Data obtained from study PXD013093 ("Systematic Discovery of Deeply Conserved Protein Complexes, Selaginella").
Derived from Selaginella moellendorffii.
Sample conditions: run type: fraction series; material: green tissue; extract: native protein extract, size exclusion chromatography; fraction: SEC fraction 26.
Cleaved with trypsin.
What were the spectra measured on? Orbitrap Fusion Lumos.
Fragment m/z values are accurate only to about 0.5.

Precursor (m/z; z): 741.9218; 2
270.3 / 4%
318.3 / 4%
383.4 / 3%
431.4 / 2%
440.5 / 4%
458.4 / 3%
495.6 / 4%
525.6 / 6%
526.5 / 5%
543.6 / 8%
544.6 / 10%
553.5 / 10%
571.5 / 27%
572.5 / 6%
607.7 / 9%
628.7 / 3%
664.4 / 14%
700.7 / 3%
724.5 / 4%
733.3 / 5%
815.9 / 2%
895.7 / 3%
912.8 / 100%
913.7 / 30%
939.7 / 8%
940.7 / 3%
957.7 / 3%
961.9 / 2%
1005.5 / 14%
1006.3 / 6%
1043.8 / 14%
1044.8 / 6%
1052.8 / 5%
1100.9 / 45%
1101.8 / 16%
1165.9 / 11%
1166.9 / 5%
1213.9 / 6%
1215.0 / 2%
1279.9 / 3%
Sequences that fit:
1. GVLLGMPDGVLINGK - 0.99
Modifications: none
Molecular formula: C66H115N17O19S
Monoisotopic mass: 1481.8276 Da
Precursor error: +1.0 ppm
Backbone bonds with an ion: 10 of 14
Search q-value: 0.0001
Stretches of unproven order: G1-V2, P7-D8, G9-V10, G14-K15
Peak annotations:
270.3 / 4% b(3)
318.3 / 4% y(3)
383.4 / 3% b(4)
431.4 / 2% y(4)
440.5 / 4% b(5)
458.4 / 3% unassigned
495.6 / 4% unassigned
525.6 / 6% unassigned
526.5 / 5% unassigned
543.6 / 8% a(6)
544.6 / 10% y(5)
553.5 / 10% b(6)-H2O
571.5 / 27% b(6)
572.5 / 6% b(6) 13C
607.7 / 9% y(12)++
628.7 / 3% unassigned
664.4 / 14% y(13)++
700.7 / 3% y(7)
724.5 / 4% unassigned
733.3 / 5% precursor-H2O++
815.9 / 2% unassigned
895.7 / 3% y(9)-NH3
912.8 / 100% y(9)
913.7 / 30% y(9) 13C
939.7 / 8% b(10)
940.7 / 3% b(10) 13C
957.7 / 3% unassigned
961.9 / 2% unassigned
1005.5 / 14% unassigned
1006.3 / 6% unassigned
1043.8 / 14% y(10)
1044.8 / 6% y(10) 13C
1052.8 / 5% b(11)
1100.9 / 45% y(11)
1101.8 / 16% y(11) 13C
1165.9 / 11% b(12)
1166.9 / 5% b(12) 13C
1213.9 / 6% y(12)
1215.0 / 2% y(12) 13C
1279.9 / 3% b(13)